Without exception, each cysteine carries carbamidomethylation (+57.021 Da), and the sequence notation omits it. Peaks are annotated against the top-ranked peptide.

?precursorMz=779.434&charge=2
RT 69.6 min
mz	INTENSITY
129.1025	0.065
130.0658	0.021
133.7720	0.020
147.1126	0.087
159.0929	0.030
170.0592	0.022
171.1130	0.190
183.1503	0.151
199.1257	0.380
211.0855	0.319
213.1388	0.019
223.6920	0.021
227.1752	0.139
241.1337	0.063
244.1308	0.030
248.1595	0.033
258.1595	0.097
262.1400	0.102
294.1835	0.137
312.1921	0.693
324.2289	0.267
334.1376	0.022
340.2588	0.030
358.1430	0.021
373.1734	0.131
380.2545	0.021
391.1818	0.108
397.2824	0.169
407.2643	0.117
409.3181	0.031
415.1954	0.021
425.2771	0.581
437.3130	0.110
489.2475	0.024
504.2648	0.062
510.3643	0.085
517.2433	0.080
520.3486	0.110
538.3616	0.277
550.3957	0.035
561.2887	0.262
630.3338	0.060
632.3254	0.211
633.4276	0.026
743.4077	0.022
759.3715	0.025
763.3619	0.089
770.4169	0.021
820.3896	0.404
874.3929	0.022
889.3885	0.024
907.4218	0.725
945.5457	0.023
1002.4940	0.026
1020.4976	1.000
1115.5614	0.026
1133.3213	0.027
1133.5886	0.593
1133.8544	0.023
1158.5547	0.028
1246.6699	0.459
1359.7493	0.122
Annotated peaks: 147.11 -> y1 +K, 262.14 -> y2 +D, 391.18 -> y3 +E, 504.26 -> y4 +I, 561.29 -> y5 +G, 632.33 -> y6 +A, 763.36 -> y7 +M, 820.39 -> y8 +G, 907.42 -> y9 +S, 1020.50 -> y10 +L, 1133.59 -> y11 +I, 1246.67 -> y12 +L, 1359.75 -> y13 +I, 312.19 -> b3 +TPI, 425.28 -> b4 +L, 538.36 -> b5 +I, 129.10 -> y1-H2O, 244.13 -> y2-H2O, 373.17 -> y3-H2O, 1002.49 -> y10-H2O, 1115.56 -> y11-H2O, 294.18 -> b3-H2O, 407.26 -> b4-H2O, 520.35 -> b5-H2O, 633.43 -> b6-H2O, 171.11 -> a2, 397.28 -> a4, 510.36 -> a5, 770.42 -> precursor-H2O^2, 227.18 -> int IL, 324.23 -> int PIL, 340.26 -> int ILI, 437.31 -> int PILI, 550.40 -> int PILIL
Peptide call: TPILILSGMAGIEDK
Confidence in the match: secure, 99%
Modified residues: none; Chemical formula: C69H120N16O22S; Matched intensity: 82%; Backbone bonds with an ion: 13 of 14; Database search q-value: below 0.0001; From protein: Cell cycle response regulator CtrA (ctrA, Q9ZHS1); Residues: 73-87; Taxon: Brucella abortus; Observed mass: 1556.853 Da

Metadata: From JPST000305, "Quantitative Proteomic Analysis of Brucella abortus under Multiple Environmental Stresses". The sample comes from Brucella abortus. Experimental condition: strain: 104-M; material: cells. Proteins were proteolysed with trypsin. Which instrument? Q Exactive.